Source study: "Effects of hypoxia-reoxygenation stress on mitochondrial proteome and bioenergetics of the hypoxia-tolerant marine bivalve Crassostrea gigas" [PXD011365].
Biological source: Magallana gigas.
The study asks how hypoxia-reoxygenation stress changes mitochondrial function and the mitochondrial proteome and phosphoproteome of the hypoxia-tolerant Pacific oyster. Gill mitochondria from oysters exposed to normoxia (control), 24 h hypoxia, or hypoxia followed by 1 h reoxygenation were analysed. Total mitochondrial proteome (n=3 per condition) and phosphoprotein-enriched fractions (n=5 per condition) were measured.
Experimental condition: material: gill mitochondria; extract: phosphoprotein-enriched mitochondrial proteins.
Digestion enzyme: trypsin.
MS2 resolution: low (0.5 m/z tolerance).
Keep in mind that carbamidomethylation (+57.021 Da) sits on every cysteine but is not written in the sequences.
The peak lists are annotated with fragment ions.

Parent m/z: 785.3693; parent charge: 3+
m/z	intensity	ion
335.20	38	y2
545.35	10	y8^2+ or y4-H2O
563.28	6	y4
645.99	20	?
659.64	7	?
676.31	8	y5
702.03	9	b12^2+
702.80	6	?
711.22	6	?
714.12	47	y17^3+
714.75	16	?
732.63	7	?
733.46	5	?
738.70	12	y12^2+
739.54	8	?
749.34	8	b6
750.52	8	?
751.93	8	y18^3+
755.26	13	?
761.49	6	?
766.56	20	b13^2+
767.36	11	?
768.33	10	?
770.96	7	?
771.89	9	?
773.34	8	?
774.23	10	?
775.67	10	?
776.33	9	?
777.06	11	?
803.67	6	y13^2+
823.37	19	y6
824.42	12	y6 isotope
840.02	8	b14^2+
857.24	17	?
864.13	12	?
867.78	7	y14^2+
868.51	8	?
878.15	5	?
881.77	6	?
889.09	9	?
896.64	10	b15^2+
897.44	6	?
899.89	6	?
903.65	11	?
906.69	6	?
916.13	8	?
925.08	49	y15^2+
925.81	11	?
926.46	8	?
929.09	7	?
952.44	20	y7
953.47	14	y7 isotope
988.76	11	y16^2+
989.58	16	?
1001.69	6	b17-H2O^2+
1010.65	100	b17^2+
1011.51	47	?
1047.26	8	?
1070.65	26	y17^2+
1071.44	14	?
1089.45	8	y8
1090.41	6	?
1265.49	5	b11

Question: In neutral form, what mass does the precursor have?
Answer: A neutral mass of 2353.086 Da follows from (m/z − 1.00728) × 3.

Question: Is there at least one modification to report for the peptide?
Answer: No modification to report.

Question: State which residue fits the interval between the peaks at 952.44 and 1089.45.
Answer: Observed difference: 137.01. Matching residue: histidine (H). Residue mass: 137.06.

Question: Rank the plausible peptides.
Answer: TLYKNEEGCVAHEFIIDCR
ID confidence: 0.99

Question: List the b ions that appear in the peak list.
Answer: b6, b11, b12, b13, b14, b15 and b17.

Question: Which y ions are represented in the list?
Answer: y2, y4, y5, y6, y7, y8, y12, y13, y14, y15, y16, y17 and y18.

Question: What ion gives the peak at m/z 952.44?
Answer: m/z 952.44 corresponds to y7, i.e. the last 7 residues (EFIIDCR), charge 1+.